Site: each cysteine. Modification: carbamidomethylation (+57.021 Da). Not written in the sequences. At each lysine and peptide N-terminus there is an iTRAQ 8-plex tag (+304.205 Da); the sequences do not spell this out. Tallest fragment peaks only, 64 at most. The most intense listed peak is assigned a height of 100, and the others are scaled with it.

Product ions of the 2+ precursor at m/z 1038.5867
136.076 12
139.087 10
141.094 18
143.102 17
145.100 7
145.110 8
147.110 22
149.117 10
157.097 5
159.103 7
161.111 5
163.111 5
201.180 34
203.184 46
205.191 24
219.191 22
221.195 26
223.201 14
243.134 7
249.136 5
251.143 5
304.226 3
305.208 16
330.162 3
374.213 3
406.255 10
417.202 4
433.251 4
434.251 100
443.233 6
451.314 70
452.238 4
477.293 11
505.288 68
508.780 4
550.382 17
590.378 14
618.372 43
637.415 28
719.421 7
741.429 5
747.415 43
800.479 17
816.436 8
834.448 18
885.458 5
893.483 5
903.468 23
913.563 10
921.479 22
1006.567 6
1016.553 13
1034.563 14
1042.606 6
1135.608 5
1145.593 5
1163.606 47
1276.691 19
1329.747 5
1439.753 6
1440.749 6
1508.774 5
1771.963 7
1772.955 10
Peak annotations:
- immonium Y, 136.076
- int(LE), 243.134
- int(LES), 330.162
- a1, 406.255
- b1, 434.251
- y1, 451.314
- a2, 477.293
- b2, 505.288
- y2, 550.382
- a3, 590.378
- b3, 618.372
- y3, 637.415
- a4, 719.421
- b4, 747.415
- y4, 800.479
- b5-H2O, 816.436
- b5, 834.448
- a6, 893.483
- b6-H2O, 903.468
- y5, 913.563
- b6, 921.479
- a7, 1006.567
- b7-H2O, 1016.553
- b7, 1034.563
- y6, 1042.606
- a8, 1135.608
- b8-H2O, 1145.593
- b8, 1163.606
- b9, 1276.691
- y9, 1329.747
- b10, 1439.753
- b10 isotope, 1440.749
- b11-H2O, 1508.774
Putative IDs: {"EALESSLELYSVK": "99%"}
Formula: C79[13C]14H154N20[15N]2O30
Mass error: -1.1 ppm
Share of listed intensity explained: 65%
Bonds covered: 12 of 12
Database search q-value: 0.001
Order not fixed by the main ion series: none

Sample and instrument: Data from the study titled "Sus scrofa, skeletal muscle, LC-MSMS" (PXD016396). The sample is from Sus scrofa domesticus. Sample details: run type: fraction series; strain: Duroc x Landrace x Large White crossbred; material: longissimus dorsi skeletal muscle; multiplexed diets: control (1.31% lysine), lysine deficiency (0.83% lysine), lysine rescue, pooled reference; fraction: 12. The digesting enzyme was trypsin. Instrument and fragmentation method: Orbitrap Fusion, HCD.